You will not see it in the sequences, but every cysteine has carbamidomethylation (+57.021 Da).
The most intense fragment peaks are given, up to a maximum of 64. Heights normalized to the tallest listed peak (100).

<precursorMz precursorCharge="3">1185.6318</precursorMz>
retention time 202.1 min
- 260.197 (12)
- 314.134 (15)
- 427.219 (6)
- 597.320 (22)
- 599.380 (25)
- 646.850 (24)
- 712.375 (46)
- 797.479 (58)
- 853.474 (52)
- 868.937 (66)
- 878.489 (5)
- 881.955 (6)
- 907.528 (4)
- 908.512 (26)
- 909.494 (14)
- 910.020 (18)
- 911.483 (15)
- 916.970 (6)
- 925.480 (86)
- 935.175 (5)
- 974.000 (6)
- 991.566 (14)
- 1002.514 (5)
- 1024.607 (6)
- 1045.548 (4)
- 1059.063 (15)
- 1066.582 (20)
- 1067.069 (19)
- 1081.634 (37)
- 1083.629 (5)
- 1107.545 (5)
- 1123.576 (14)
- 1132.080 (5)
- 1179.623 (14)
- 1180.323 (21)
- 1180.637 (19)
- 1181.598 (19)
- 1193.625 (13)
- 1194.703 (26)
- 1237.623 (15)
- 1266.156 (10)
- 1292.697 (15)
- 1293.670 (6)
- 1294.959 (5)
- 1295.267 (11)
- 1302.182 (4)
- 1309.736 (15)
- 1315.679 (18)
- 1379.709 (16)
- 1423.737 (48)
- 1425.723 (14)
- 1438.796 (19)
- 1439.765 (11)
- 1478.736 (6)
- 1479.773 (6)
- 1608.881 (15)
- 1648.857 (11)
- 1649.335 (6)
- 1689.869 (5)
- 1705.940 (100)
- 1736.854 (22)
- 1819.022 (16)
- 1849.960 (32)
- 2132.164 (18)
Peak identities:
| m/z | ion |
|---|---|
| 260.197 | y2 |
| 599.380 | y5 |
| 797.479 | y7 |
| 1024.607 | y9 |
| 1081.634 | y10 |
| 1194.703 | y11 |
| 1309.736 | y12 |
| 1438.796 | y13 |
| 1608.881 | y15 |
| 1705.940 | y16 |
| 853.474 | y16(2+) |
| 1819.022 | y17 |
| 910.020 | y17(2+) |
| 2132.164 | y20 |
| 1066.582 | y20(2+) |
| 1132.080 | y21(2+) |
| 878.489 | b7 |
| 991.566 | b8 |
| 1193.625 | b10 |
| 597.320 | b10(2+) |
| 1292.697 | b11 |
| 646.850 | b11(2+) |
| 1423.737 | b12 |
| 712.375 | b12(2+) |
| 1736.854 | b15 |
| 868.937 | b15(2+) |
| 1849.960 | b16 |
| 925.480 | b16(2+) |
| 974.000 | b17(2+) |
| 1002.514 | b18(2+) |
| 1059.063 | b19(2+) |
| 1123.576 | b20(2+) |
| 1237.623 | b22(2+) |
| 1266.156 | b23(2+) |
| 1315.679 | b24(2+) |
| 1379.709 | b25(2+) |
| 1478.736 | b27(2+) |
| 907.528 | y8-18 |
| 908.512 | y8-17 |
| 916.970 | b16-17(2+) |
| 1179.623 | parent-18(3+) |
| 314.134 | int PTD |
| 427.219 | int PTDL |
Proposed peptide: DKVERIHISDVMPTDLPGLEDLGVQPTPLELK
Est. probability: 0.99
PTMs: none
Formula: C157H260N40O51S
Matched intensity: 83%
Bond coverage: 18 of 31
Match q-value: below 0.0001
Protein match: NADH dehydrogenase [ubiquinone] 1 alpha subcomplex subunit 9, mitochondrial (Ndufa9, Q9DC69)
Taxon: Mus musculus
Order not shown by the fragments: D1-H7, S9-D10, P13-D15, P26-T27, P28-E30, L31-K32

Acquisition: Origin (species): Mus musculus. Proteins extracted in 4% SDS, acetone precipitated, reduced/alkylated, LysC/trypsin digested, SDB-RPS StageTip desalted; Easy nLC 1000 with 50 cm C18 column, 240 min gradient, Q Exactive Plus DDA top10 HCD; MaxQuant LFQ. Digested with trypsin. Which fragmentation method? HCD.